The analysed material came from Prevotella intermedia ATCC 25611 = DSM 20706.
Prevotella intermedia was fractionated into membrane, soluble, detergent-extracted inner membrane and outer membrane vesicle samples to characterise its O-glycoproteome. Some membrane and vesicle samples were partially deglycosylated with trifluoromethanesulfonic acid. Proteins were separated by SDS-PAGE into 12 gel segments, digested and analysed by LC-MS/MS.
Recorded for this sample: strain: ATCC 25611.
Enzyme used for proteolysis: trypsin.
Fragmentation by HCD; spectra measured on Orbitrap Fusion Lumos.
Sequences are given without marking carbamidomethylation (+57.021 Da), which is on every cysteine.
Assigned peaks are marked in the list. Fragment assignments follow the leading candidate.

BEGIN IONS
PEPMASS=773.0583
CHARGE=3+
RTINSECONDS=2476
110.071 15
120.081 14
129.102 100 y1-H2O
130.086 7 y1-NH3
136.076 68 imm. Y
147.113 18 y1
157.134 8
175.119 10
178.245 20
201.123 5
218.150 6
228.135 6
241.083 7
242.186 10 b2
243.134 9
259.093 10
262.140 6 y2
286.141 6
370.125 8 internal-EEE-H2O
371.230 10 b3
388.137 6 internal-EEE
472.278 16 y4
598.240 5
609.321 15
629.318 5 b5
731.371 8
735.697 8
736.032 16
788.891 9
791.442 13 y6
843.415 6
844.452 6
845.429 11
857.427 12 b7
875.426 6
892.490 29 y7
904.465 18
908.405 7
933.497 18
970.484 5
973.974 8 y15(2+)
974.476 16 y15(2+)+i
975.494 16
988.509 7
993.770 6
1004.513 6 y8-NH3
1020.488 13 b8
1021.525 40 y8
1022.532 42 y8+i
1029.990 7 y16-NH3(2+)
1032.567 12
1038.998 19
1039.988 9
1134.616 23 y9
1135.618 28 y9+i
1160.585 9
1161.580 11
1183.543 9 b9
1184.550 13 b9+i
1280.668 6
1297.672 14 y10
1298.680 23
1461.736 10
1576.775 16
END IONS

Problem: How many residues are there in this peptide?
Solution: Its length is 18 residues.

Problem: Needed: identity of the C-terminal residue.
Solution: It is lysine (K).

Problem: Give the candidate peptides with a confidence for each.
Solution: LKEEEIDYYIETYRPLDK [confident, 99%]

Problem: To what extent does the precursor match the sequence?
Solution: The error is +0.2 ppm, given a calculated m/z of 773.0581.